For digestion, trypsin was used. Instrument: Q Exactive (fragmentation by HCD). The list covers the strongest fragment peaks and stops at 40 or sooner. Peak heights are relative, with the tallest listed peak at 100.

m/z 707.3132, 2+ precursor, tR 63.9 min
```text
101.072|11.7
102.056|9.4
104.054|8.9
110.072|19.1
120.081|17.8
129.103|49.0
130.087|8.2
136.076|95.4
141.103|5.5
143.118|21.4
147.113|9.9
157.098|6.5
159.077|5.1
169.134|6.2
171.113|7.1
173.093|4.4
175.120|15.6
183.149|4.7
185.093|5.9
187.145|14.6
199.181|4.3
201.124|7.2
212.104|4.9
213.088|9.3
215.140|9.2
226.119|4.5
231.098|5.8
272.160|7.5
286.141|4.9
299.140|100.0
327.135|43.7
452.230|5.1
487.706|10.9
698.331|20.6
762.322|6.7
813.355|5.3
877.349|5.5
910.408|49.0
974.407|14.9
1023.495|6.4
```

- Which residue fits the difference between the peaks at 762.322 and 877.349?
  The interval measures 115.027 and matches aspartate (D), residue mass 115.027.

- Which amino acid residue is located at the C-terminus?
  Arginine, symbol R.

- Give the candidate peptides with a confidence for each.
  1. YYIPDYM(+15.99)YNR (99%)

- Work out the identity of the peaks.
  104.05 imm M
136.08 imm Y
175.12 y1
185.09 int. PD-CO
213.09 int. PD
299.14 a2
327.14 b2
452.23 y3
487.71 y7++
698.33 y5-CH4SO
762.32 y5
813.36 y6-CH4SO
877.35 y6
910.41 y7-CH4SO
974.41 y7
1023.50 y8-CH4SO

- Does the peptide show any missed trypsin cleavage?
  No missed cleavages.